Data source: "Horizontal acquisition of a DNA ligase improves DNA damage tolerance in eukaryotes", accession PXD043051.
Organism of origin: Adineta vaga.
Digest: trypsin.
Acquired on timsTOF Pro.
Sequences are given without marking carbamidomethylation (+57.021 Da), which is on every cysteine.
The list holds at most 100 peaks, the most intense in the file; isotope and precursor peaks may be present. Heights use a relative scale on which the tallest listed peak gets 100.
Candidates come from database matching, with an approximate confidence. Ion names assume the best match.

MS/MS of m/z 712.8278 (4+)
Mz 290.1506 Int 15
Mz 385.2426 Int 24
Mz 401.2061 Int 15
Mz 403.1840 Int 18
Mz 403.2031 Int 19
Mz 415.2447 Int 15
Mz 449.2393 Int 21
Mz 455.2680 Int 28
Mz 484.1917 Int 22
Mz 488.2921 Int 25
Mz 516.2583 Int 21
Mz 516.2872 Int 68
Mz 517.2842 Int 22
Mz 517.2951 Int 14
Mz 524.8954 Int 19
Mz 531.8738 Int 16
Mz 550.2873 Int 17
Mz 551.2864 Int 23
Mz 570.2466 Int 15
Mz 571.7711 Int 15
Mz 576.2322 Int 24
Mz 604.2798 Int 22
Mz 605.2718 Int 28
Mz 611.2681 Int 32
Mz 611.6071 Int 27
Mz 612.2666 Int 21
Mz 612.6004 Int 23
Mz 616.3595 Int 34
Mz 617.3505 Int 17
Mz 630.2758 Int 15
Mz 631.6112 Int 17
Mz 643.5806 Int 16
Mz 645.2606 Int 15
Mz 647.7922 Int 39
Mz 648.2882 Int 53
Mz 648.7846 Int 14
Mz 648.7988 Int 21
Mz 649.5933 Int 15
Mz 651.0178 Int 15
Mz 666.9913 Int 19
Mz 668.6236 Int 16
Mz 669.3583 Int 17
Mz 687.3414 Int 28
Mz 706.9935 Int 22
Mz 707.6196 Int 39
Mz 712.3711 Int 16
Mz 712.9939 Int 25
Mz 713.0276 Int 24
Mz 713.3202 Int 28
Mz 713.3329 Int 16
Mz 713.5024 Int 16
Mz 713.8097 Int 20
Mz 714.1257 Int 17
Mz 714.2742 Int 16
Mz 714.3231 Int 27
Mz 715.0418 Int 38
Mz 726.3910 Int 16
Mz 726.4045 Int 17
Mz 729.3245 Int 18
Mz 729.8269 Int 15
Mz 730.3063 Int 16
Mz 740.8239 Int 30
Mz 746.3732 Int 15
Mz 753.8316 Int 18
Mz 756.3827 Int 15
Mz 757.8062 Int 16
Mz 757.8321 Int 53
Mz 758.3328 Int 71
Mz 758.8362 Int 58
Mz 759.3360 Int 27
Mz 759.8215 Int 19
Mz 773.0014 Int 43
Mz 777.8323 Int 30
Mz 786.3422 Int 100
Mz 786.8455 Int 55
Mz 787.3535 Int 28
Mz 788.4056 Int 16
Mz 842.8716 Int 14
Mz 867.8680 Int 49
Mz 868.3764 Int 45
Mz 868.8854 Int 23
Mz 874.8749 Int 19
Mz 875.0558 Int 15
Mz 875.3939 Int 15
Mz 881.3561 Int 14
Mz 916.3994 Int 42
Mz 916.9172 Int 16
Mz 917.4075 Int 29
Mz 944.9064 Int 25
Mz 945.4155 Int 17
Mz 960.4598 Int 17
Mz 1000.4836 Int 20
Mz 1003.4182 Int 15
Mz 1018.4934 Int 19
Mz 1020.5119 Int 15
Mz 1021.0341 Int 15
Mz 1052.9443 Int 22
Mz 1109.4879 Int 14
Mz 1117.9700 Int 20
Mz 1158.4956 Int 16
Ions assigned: [(449.2393, "y3 +HHR"), (550.2873, "y4 +T"), (687.3414, "y5 +H"), (788.4056, "y6 +T"), (604.2798, "y10 2+"), (403.1840, "y10 3+"), (647.7922, "y11 2+ +S"), (729.3245, "y12 2+ +Y"), (757.8321, "y13 2+ +G"), (786.3422, "y14 2+ +G"), (867.8680, "y15 2+ +Y"), (916.3994, "y16 2+ +P"), (611.2681, "y16 3+"), (944.9064, "y17 2+ +G"), (630.2758, "y17 3+"), (668.6236, "y18 3+ +D"), (1052.9443, "y19 2+ +T"), (385.2426, "b4"), (516.2872, "b5 +M"), (960.4598, "b9"), (777.8323, "y14-NH3 2+"), (1158.4956, "y21-NH3 2+"), (726.3910, "b7-H2O"), (488.2921, "a5"), (517.2951, "b5 M+1"), (611.6071, "y16 3+ M+1"), (648.2882, "y11 2+ M+1"), (648.7846, "y11 2+ M+2"), (729.8269, "y12 2+ M+1"), (758.3328, "y13 2+ M+1"), (758.8362, "y13 2+ M+2"), (759.3360, "y13 2+ M+3"), (786.8455, "y14 2+ M+1"), (787.3535, "y14 2+ M+2"), (868.3764, "y15 2+ M+1"), (868.8854, "y15 2+ M+2"), (945.4155, "y17 2+ M+1")]
Suggested sequence: TGLIMVETDGPYGGYSCASTTHTHHR
Reliability: secure
Molecular formula: C120H182N36O41S2 | Calculated monoisotopic mass: 2847.2705 Da | Precursor error: +4.1 ppm | Explained intensity: 48% | Bond coverage: 16 of 25 | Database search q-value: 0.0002 | Neutral mass: 2847.282 Da | Order not shown by the fragments: T1-I4, V6-E7, C17-T20, H24-R26